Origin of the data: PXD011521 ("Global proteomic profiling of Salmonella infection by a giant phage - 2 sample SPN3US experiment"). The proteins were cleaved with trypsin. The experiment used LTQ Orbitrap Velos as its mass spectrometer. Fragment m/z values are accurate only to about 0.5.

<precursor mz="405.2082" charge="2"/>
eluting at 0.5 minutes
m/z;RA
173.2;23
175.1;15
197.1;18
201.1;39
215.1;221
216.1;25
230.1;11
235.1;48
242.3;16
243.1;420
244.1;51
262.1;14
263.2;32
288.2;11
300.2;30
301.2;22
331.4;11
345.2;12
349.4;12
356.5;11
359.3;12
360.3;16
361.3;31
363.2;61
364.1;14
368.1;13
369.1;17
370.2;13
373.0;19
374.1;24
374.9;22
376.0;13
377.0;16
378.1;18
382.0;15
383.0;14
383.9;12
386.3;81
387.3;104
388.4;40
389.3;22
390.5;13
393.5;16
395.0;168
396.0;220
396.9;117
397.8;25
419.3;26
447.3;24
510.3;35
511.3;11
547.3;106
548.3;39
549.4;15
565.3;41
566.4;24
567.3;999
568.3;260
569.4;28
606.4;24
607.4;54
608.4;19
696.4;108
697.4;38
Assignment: IEGFTSR (99%)
Mods: none | Chemical formula: C35H56N10O12 | Calculated mass: 808.4079 Da | Backbone bonds with an ion: 5 of 6
Peak labels: a2 (215.1) | b2 (243.1) | b3 (300.2) | y3 (363.2) | y3+i (364.1) | a4 (419.3) | b4 (447.3) | y4 (510.3) | y4+i (511.3) | b5 (548.3) | y5 (567.3) | y5+i (568.3) | a6 (607.4) | y6 (696.4) | y6+i (697.4)